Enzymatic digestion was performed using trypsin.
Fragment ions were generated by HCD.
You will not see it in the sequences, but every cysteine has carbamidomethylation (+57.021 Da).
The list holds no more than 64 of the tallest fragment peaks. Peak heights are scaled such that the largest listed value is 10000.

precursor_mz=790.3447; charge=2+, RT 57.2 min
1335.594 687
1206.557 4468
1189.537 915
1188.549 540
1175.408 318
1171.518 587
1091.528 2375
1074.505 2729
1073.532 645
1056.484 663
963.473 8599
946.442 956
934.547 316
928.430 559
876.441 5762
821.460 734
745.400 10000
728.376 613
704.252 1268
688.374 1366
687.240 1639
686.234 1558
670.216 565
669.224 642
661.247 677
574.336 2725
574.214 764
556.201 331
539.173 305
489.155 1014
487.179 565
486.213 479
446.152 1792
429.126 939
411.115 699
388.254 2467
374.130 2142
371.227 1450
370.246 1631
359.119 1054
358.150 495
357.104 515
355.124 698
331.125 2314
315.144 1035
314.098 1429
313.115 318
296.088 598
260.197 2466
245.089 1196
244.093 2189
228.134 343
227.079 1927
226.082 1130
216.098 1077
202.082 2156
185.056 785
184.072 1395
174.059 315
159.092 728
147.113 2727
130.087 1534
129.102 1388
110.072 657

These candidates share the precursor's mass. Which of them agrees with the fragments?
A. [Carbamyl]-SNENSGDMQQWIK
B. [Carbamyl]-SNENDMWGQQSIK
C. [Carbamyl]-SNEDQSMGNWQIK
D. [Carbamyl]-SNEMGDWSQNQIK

Result: C, [Carbamyl]-SNEDQSMGNWQIK. b and y ions matched: 7 for A, 6 for B, 15 for C and 7 for D.

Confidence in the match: 0.99
Assigned peaks: 129.102: y1-H2O; 130.087: y1-NH3; 147.113: y1; 159.092: immonium W; 216.098: int. QS; 226.082: int. NE-H2O; 227.079: b2-H2O; 244.093: int. NE; 245.089: b2; 260.197: y2; 313.115: int. DQS-H2O; 315.144: int. WQ; 331.125: int. DQS; 357.104: b3-NH3; 358.150: int. GNW; 359.119: int. NED; 370.246: y3-H2O; 371.227: y3-NH3; 374.130: b3; 388.254: y3; 486.213: int. GNWQ; 487.179: int. NEDQ; 489.155: b4; 574.336: y4; 686.234: b6-H2O; 688.374: y5; 704.252: b6; 728.376: y6-NH3; 745.400: y6; 876.441: y7; 946.442: y8-NH3; 963.473: y8; 1073.532: y9-H2O; 1074.505: y9-NH3; 1091.528: y9; 1175.408: b10-NH3; 1188.549: y10-H2O; 1189.537: y10-NH3; 1206.557: y10; 1335.594: y11